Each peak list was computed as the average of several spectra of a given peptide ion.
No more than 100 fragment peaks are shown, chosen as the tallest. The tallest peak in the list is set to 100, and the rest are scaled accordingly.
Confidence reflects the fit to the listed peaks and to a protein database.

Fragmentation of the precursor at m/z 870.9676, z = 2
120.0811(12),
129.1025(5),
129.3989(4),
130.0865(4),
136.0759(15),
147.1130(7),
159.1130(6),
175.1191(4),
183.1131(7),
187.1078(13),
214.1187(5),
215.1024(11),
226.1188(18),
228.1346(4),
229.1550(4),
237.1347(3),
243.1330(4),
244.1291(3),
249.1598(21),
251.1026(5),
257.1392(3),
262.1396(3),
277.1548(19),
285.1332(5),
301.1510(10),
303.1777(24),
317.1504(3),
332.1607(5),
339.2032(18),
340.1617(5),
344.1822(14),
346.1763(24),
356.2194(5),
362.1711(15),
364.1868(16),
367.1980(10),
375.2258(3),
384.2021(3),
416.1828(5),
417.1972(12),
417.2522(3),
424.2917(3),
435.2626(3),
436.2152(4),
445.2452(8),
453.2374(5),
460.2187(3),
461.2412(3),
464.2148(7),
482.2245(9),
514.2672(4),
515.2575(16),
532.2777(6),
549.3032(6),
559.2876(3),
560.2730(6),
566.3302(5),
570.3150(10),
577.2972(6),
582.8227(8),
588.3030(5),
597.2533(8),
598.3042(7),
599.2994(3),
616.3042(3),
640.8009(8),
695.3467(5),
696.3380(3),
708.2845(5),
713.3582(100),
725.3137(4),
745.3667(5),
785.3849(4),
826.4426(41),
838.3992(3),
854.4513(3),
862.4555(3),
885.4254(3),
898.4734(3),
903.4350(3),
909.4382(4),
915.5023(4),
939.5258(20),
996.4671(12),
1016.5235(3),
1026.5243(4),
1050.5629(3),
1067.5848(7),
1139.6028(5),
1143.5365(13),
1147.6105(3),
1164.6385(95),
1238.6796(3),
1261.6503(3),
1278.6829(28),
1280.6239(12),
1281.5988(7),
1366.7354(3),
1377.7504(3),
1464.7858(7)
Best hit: IYSVNPQLLPTPDAGR
ID confidence: very strong, 99%
Elemental formula: C78H125N21O24; Monoisotopic mass: 1739.9206 Da; Matched intensity: 65%; Bonds covered: 12 of 15
Peak assignments: {"y7": 713.3582, "y11": 1164.6385, "y8": 826.4426, "y12": 1278.6829, "y3": 303.1777, "b3-H2O": 346.1763, "a2": 249.1598, "y9": 939.5258, "b2": 277.1548, "internal PQ": 226.1188, "internal PQL": 339.2032, "b3": 364.1868, "y5": 515.2575, "imm. Y": 136.0759, "internal SV": 187.1078, "internal SVN": 301.1510, "internal PTPDA": 482.2245, "y11²⁺": 582.8227, "b4-H2O": 445.2452, "internal YSVN": 464.2148, "y14": 1464.7858, "y10": 1067.5848, "b5": 577.2972, "internal SV-CO": 159.1130, "a5": 549.3032, "b5-NH3": 560.2730, "internal NPQ": 340.1617, "y7-H2O": 695.3467, "internal YS": 251.1026, "internal VN": 214.1187, "b7-NH3": 785.3849, "y1": 175.1191, "b8": 915.5023, "y10-NH3": 1050.5629, "y7-NH3": 696.3380, "y13": 1377.7504, "y12-NH3": 1261.6503, "y6": 616.3042, "b5-H2O": 559.2876, "y11-NH3": 1147.6105, "b8-NH3": 898.4734, "prec-NH3²⁺": 862.4555}

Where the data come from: Species: Escherichia coli. These are HCD spectra.